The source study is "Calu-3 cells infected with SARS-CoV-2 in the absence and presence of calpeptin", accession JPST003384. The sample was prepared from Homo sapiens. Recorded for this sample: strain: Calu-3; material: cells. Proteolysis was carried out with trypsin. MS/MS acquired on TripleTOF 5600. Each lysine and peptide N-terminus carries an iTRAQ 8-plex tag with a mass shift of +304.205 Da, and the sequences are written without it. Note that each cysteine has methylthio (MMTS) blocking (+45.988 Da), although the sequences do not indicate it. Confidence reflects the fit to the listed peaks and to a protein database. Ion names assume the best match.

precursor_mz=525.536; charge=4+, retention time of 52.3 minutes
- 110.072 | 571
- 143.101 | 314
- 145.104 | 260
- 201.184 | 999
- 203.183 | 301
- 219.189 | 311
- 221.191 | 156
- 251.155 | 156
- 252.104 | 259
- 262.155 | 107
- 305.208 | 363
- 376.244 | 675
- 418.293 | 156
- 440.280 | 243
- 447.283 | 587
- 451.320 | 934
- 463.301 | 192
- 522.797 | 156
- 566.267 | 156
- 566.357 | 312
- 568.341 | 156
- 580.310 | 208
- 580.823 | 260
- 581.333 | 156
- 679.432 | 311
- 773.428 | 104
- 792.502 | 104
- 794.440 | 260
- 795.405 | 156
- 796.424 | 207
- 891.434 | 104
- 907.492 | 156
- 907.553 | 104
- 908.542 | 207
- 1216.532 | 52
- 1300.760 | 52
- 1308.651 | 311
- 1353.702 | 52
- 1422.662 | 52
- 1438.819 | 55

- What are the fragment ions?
  451.320 [y1] | 679.432 [y3] | 792.502 [y4] | 376.244 [b1] | 447.283 [b2] | 794.440 [b5] | 522.797 [b7 2+] | 566.357 [a3] | 110.072 [Imm-H]

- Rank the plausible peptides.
  AAFAELHNCIIDK
Certainty: secure

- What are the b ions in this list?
  b1, b2, b5 and b7.

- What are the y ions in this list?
  y1, y3 and y4.

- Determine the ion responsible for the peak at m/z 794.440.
  Ion b5 is the peak at m/z 794.440: the first 5 residues (AAFAE), charge 1+.

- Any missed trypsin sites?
  No site was missed.